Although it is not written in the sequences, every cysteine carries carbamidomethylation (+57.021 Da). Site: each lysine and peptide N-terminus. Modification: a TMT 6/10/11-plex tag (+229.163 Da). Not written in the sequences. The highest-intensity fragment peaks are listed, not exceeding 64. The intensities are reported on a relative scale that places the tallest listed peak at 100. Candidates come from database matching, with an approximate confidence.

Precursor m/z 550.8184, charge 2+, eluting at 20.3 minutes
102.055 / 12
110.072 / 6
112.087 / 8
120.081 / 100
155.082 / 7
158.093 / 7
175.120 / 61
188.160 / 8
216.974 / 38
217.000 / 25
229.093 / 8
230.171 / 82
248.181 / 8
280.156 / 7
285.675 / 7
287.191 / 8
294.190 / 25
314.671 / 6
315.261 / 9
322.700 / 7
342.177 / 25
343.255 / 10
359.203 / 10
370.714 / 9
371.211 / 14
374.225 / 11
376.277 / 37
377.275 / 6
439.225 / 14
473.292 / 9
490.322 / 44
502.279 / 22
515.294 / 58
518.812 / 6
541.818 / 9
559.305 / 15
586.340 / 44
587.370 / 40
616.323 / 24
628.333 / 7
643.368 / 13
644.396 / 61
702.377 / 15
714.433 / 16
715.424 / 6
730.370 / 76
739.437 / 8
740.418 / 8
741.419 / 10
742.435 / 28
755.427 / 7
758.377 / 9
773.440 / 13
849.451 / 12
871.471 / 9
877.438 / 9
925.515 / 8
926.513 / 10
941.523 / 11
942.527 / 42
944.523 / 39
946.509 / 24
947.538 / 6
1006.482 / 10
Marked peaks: 175.120 [y1]; 359.203 [y3]; 515.294 [y5]; 758.377 [y7]; 343.255 [b1]; 586.340 [b3]; 643.368 [b4]; 742.435 [b5]; 926.513 [b7]; 158.093 [y1-NH3]; 342.177 [y3-NH3]; 315.261 [a1]; 714.433 [a5]; 541.818 [prec-H2O²⁺]; 112.087 [Imm-R-NH3]; 230.171 [cleaved tag]
Candidate: LQDGVPSR [85%]
Chemical formula: C44[13C]4H82N13[15N]O15
Precursor error: +3.1 ppm
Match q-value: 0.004
Neutral mass: 1099.622 Da
Residues whose order the peaks leave open: Q2-D3, P6-S7

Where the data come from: Organism(s): Rattus norvegicus. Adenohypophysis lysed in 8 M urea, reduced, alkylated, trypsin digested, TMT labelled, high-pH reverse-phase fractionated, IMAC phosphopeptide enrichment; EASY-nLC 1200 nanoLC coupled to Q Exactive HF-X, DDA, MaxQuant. Sample details: material: adenohypophysis; multiplexed conditions: negative control and GnRH (gonadorelin) treated. Peptides were generated by digestion with trypsin. Precursor fragmentation: HCD.